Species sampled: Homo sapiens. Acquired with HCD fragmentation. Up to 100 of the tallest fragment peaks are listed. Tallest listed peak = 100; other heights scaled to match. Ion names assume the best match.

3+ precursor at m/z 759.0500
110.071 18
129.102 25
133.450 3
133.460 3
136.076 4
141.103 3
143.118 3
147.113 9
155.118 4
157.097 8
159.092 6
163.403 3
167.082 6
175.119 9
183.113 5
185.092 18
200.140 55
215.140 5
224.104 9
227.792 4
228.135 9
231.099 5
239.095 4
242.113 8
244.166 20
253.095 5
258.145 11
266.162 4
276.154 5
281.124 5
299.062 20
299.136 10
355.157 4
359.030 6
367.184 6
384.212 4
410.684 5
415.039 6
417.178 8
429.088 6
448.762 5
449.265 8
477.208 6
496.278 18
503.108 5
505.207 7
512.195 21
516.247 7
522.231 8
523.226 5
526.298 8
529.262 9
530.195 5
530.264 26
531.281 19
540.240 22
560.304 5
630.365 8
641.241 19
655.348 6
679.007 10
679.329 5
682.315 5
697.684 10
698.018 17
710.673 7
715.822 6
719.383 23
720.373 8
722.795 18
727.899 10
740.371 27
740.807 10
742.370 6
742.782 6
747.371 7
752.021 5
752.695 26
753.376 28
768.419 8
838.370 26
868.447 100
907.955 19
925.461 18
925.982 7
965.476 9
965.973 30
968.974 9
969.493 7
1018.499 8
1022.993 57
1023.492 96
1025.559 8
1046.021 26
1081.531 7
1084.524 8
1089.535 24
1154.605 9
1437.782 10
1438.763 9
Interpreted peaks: y(1) +K 147.11, y(2) +E 276.15, y(4) +HL 526.30, y(5) +E 655.35, y(6) +L 768.42, y(7)²⁺ +K 448.76, y(8) +E 1025.56, y(9) +E 1154.61, y(12)²⁺ +PSV 719.38, y(15)²⁺ +PSN 868.45, y(16)²⁺ +N 925.46, y(17)²⁺ +S 968.97, y(19)²⁺ +GP 1046.02, y(19)³⁺ 697.68, y(20)²⁺ +S 1089.54, b(2) +PS 185.09, b(3) +G 242.11, b(6) +PSN 540.24, b(9) +PSN 838.37, y(1)-H2O 129.10, y(2)-H2O 258.15, b(2)-H2O 167.08, b(3)-H2O 224.10, b(6)-H2O 522.23, a(2) 157.10, prec-NH3³⁺ 753.38, PSN-H2O internal 281.12, PSN internal 299.14, imm. H 110.07, y(19)³⁺ isotope 698.02
Top hit: PSGPSNPSNPSVEEKLEHLEK
Probability correct: 0.99
Alternatives: none found
PTMs: none; Theoretical neutral mass: 2274.1128 Da; Precursor error: +6.7 ppm; Source protein: BRI3-binding protein (BRI3BP, Q8WY22); Location: 209-229; Taxon: Homo sapiens; Observed mass: 2274.128 Da; Order not fixed by the main ion series: P7-N9, P10-V12, H18-L19